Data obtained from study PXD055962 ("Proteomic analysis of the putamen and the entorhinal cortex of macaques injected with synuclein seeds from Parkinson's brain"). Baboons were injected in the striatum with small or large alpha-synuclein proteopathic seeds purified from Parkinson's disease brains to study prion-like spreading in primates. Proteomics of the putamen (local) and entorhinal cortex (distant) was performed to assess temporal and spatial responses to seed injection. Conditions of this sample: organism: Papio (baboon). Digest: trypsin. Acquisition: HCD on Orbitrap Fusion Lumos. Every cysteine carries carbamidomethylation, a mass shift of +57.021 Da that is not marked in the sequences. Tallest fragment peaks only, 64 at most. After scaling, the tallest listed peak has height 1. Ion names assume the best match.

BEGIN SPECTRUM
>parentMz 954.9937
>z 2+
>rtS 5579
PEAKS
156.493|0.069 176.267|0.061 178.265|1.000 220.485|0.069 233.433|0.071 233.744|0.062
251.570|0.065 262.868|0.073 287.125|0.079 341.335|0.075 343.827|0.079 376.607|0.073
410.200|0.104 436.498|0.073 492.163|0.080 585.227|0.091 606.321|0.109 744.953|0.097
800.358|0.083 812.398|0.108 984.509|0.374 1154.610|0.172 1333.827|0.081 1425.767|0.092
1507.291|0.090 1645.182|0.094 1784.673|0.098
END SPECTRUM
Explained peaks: 984.51 is y10+, 1154.61 is y12+ +GL, 410.20 is b4+, 812.40 is b8+, 606.32 is b6-H2O+
Call: [Gln->pyro-Glu]-QLANITMGLPLSPAADSAR
Assignment confidence: 0.60
Observed mass: 1907.973 Da